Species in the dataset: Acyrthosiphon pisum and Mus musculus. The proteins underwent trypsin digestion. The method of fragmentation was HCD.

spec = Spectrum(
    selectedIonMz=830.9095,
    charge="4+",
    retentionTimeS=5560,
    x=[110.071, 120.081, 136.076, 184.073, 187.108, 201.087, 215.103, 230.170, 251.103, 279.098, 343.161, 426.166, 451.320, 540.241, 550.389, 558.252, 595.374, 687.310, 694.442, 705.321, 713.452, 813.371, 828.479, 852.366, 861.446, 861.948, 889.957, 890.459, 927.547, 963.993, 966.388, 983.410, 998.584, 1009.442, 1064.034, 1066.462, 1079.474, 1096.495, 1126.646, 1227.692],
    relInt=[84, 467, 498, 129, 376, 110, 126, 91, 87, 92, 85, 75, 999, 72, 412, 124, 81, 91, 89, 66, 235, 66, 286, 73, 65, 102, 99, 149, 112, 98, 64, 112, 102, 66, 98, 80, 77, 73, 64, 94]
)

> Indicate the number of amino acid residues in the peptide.
The peptide has 26 residues.

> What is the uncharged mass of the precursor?
It is 3319.609 Da, since (m/z − 1.00728) × 4 gives that value.

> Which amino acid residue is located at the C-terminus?
Lysine, written K.

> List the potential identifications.
DVQNTFYDIVAEFGPMEHTQAVDYVK[TMTpro], probability 99%

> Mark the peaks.
451.320 [y1+], 550.389 [y2+], 713.452 [y3+], 828.479 [y4+], 927.547 [y5+], 998.584 [y6+], 1126.646 [y7+], 1227.692 [y8+], 861.446 [y12++], 889.957 [y13++], 215.103 [b2+], 343.161 [b3+], 558.252 [b5+], 705.321 [b6+], 983.410 [b8+], 1096.495 [b9+], 540.241 [b5-H2O+], 687.310 [b6-H2O+], 966.388 [b8-NH3+], 1079.474 [b9-NH3+], 187.108 [a2+], 201.087 [internal AE], 251.103 [internal YD-CO], 279.098 [internal YD], 426.166 [internal FYD], 110.071 [immonium H], 120.081 [immonium F], 136.076 [immonium Y], 861.948 [y12++ 13C], 890.459 [y13++ 13C]

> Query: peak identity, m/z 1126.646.
m/z 1126.646 is y7+: the last 7 residues (QAVDYVK), charge 1+.